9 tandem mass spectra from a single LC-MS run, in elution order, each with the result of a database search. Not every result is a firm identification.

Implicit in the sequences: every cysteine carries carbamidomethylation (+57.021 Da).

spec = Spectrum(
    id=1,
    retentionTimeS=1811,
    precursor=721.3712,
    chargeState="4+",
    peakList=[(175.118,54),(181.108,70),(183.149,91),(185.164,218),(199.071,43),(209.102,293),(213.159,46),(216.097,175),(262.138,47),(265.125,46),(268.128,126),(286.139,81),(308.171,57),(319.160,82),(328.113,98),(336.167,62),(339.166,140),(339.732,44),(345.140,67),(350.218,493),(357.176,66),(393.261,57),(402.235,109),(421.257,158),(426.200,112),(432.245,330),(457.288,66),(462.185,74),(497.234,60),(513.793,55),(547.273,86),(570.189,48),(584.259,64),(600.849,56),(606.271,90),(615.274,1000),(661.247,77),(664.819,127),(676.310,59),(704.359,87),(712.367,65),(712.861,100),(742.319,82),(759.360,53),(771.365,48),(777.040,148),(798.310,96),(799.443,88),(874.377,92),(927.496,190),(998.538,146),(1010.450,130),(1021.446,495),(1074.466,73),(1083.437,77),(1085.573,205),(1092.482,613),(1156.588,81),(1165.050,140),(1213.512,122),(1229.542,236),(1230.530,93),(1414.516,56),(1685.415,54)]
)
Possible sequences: unknown

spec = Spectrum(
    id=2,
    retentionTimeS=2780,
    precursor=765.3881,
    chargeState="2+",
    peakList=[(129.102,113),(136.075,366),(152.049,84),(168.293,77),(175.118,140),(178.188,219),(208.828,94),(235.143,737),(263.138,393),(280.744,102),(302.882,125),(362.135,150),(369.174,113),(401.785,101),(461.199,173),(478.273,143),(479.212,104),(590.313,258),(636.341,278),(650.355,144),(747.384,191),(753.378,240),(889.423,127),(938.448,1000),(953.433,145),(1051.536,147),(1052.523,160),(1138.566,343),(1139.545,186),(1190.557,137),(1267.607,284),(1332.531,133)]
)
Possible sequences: no peptide assigned

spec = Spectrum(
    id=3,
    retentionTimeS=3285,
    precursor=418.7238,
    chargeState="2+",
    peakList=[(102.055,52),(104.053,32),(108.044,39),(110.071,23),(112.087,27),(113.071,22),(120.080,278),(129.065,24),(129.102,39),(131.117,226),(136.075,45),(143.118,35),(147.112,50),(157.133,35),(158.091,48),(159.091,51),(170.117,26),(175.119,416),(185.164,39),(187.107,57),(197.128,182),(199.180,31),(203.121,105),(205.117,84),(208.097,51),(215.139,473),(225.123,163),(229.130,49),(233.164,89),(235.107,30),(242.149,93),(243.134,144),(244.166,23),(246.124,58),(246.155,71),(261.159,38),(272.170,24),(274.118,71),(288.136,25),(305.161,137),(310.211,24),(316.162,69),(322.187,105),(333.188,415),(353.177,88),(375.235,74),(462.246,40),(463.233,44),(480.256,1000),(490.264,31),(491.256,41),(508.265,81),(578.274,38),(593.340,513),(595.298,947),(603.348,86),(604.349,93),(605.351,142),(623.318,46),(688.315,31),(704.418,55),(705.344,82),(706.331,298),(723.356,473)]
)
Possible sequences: unknown

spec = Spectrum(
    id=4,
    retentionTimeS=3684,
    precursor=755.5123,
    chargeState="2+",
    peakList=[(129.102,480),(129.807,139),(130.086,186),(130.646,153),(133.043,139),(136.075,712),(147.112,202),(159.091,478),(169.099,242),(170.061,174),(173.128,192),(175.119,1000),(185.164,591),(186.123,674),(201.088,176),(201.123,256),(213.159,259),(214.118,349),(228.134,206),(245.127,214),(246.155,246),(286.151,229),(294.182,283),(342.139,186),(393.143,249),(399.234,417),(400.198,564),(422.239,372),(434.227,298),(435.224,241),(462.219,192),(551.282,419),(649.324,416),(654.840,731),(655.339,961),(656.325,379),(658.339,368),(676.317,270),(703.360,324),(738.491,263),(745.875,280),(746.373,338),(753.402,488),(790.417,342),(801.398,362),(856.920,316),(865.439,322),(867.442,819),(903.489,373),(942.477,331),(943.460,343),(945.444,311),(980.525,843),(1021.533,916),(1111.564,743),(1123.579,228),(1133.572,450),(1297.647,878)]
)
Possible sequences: no reliable match

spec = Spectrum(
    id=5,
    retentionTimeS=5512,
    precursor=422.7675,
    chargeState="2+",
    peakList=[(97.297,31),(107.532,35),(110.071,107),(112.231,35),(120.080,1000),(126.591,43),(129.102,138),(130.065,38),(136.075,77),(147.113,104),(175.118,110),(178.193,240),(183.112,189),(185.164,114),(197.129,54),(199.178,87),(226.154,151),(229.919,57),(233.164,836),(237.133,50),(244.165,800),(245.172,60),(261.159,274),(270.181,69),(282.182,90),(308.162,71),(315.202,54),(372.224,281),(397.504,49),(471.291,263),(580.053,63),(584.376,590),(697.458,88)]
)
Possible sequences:
1. LFIGGIPK (70%)
2. another sequence or form (30%)
Assigned peaks: Imm-F 120.080, y1-H2O 129.102, y1 147.113, y2-H2O 226.154, a2 233.164, y2 244.165, b2 261.159, y5 471.291, y6 584.376

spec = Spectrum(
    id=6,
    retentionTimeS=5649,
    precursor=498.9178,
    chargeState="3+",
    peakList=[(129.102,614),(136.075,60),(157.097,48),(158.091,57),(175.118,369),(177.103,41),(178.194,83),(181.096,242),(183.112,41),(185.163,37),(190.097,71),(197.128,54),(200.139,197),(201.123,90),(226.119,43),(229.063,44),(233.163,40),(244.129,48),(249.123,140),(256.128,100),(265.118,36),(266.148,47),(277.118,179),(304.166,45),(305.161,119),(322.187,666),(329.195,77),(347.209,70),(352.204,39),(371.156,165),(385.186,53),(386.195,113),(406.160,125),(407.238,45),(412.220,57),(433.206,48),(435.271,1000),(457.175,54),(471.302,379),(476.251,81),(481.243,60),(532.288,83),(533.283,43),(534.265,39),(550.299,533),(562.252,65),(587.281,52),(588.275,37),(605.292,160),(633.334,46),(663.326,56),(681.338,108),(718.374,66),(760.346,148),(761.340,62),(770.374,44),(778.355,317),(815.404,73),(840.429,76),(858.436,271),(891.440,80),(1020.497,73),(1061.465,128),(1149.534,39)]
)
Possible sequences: not identified

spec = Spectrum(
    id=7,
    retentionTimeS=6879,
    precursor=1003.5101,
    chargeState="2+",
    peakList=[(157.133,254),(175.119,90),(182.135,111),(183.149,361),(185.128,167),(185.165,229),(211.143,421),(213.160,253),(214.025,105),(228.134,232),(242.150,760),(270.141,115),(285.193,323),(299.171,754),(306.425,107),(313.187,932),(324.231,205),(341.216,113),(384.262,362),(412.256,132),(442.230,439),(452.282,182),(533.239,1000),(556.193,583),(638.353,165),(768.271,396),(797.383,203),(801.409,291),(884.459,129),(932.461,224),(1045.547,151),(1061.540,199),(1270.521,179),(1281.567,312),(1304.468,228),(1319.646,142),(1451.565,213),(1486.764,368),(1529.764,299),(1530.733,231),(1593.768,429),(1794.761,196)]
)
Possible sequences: not identified

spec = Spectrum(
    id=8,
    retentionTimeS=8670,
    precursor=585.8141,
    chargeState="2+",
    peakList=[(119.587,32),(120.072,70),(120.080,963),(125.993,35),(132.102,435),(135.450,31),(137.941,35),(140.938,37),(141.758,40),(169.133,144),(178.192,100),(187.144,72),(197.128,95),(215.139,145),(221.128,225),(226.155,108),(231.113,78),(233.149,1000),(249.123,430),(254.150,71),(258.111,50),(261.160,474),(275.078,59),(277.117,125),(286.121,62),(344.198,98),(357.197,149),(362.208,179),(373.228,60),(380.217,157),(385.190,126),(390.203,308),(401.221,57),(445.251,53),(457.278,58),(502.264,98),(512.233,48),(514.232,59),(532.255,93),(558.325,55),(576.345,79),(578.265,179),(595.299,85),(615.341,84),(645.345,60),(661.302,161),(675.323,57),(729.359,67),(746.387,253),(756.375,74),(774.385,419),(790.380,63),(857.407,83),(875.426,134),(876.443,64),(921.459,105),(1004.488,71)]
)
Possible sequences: unidentified

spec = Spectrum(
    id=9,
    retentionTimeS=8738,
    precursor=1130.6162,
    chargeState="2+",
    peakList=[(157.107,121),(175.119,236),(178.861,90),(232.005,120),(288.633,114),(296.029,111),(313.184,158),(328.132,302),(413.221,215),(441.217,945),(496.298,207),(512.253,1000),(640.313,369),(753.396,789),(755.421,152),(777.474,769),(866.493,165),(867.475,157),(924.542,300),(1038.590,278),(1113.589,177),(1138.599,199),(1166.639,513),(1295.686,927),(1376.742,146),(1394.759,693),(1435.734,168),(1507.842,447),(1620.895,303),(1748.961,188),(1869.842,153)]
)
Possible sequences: unassigned

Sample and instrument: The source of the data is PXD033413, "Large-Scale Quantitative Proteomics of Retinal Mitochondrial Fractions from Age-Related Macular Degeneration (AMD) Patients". Species sampled: Homo sapiens. Sample details: material: retinal pigment epithelium, organelle-enriched fraction; clinical group: early AMD (Minnesota Grading System stage 2). Digestion enzyme: trypsin. The mass spectrometer used for acquisition was Orbitrap Fusion Lumos.